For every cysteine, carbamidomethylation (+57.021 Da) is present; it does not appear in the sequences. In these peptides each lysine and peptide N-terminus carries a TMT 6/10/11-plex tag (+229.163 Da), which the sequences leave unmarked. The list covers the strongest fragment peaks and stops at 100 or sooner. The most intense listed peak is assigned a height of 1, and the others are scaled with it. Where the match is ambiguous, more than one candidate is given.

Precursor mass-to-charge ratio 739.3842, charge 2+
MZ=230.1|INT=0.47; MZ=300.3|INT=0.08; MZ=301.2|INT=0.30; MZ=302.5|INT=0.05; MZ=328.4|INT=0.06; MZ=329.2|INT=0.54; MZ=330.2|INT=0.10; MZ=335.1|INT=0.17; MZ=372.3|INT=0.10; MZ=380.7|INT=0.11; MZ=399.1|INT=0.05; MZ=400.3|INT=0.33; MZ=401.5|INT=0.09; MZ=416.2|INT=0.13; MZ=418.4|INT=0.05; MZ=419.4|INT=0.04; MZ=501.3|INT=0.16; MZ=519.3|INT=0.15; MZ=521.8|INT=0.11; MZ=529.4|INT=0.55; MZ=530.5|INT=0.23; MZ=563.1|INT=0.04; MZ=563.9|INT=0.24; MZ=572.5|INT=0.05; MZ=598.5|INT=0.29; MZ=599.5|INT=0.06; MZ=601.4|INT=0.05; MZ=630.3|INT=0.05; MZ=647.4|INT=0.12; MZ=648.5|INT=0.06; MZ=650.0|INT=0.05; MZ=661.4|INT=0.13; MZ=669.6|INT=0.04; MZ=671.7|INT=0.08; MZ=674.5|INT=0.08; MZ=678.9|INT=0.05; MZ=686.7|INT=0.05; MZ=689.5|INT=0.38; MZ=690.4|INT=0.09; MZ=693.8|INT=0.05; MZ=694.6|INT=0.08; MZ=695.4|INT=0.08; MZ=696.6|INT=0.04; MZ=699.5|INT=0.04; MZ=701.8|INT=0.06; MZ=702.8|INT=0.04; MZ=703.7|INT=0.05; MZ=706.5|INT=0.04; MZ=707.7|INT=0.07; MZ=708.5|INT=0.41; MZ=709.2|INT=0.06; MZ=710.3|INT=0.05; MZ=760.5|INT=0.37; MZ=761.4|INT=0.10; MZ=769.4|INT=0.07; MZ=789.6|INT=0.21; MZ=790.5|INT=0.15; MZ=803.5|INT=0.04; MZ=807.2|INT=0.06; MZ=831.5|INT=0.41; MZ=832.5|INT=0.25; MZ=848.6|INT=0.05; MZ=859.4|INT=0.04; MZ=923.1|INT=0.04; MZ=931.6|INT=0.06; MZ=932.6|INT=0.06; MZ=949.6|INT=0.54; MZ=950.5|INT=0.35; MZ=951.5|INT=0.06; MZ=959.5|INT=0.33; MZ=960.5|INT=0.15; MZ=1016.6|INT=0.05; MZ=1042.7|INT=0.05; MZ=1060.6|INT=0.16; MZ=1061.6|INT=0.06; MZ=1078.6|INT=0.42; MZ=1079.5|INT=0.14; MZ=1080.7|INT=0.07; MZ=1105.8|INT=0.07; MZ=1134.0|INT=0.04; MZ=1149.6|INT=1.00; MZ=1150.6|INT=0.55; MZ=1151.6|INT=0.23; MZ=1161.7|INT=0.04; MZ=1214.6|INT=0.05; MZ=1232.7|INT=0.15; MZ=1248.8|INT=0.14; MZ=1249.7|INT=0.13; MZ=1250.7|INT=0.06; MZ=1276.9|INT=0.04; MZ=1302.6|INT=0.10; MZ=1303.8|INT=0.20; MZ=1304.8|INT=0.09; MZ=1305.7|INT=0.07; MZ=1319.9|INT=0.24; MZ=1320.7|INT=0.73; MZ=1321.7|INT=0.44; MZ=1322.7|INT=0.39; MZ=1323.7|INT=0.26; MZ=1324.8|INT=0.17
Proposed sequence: VAECAAQTTAAR
Posterior probability: 0.99
Mods: only the fixed ones
Calculated mass: 1476.7558 Da
Explained intensity: 55%
Residues the ladder does not order: none
Peak assignments:
y11 1149.6
y11 M+1 1150.6
b3 529.4
y9 949.6
b1 329.2
y10 1078.6
b6 831.5
b4 689.5
b5 760.5
y9 M+1 950.5
b2 400.3
b7 959.5
a1 301.2
b6 M+1 832.5
b3 M+1 530.5
y8 789.6
b11 1303.8
y5-18 or a3 501.3
b8 1060.6
y5 519.3
b10 1232.7
b7 M+1 960.5
y10 M+1 1079.5
a4 661.4
y6 647.4
a2 372.3
b5 M+1 761.4
b11 M+1 1304.8
b4 M+1 690.4
b2 M+1 401.5
y3-17 300.3
y6 M+1 648.5
b8-18 1042.7
y4 418.4
b10-18 1214.6
y6-17 630.3
b9 1161.7
a6 803.5

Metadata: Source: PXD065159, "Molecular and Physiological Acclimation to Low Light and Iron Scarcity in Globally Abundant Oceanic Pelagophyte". The sample comes from Pelagomonas calceolata. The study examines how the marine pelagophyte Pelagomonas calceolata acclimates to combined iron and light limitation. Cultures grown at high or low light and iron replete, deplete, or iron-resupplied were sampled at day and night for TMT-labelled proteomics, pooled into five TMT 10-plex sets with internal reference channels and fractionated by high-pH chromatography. The proteins had been digested by trypsin. Spectra were recorded on LTQ Orbitrap Velos using CID fragmentation. Fragment tolerance: 0.5 m/z.